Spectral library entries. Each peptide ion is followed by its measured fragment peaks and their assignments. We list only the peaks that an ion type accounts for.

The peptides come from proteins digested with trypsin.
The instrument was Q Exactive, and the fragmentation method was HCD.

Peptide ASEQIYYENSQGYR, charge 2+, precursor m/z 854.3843
1179.508 / 100.0 y(9)+
1016.443 / 51.5 y(8)+
136.076 / 31.8 Y immonium
724.340 / 29.0 y(6)+
1292.591 / 28.6 y(10)+
270.108 / 22.8 b(3)-H2O+
175.119 / 20.2 y(1)+
416.177 / 19.7 b(4)+
395.204 / 13.4 y(3)+
159.077 / 10.7 b(2)+
345.140 / 10.5 internal-SEQ
610.297 / 9.9 y(5)+
327.131 / 9.2 internal-SEQ-H2O
398.168 / 8.7 b(4)-H2O+
288.118 / 8.2 b(3)+
141.066 / 8.2 b(2)-H2O+
158.093 / 7.1 y(1)-NH3+
Posterior probability: 0.99

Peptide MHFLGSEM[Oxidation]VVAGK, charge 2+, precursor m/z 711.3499
269.107 / 100.0 b(2)+
416.175 / 47.4 b(3)+
129.102 / 26.4 y(1)-H2O+
275.172 / 23.5 y(3)+
241.112 / 15.9 a(2)+
204.134 / 15.3 y(2)+
147.113 / 15.0 y(1)+
374.240 / 12.7 y(4)+
120.081 / 12.5 F immonium
130.086 / 10.7 y(1)-NH3+
285.134 / 9.5 internal-HF
1089.594 / 9.3 y(11)-CH4SO+
829.445 / 8.8 y(9)-CH4SO+
942.528 / 7.0 y(10)-CH4SO+
893.432 / 6.4 y(9)+
186.123 / 5.7 y(2)-H2O+
949.388 / 5.6 b(8)+
398.165 / 5.3 b(3)-H2O+
1006.523 / 5.2 y(10)+
802.351 / 4.2 b(7)+
257.140 / 4.2 internal-HF-CO
473.306 / 4.1 y(5)+
1153.584 / 4.1 y(11)+
529.254 / 3.5 b(4)+
199.144 / 3.4 internal-VV
277.086 / 3.3 internal-EM[Oxidation]
885.394 / 3.2 b(8)-CH4SO+
318.179 / 3.1 internal-FLG
466.196 / 3.1 b(8)-H2O++
1048.459 / 2.6 b(9)+
247.111 / 2.5 internal-M[Oxidation]V
Posterior probability: 0.99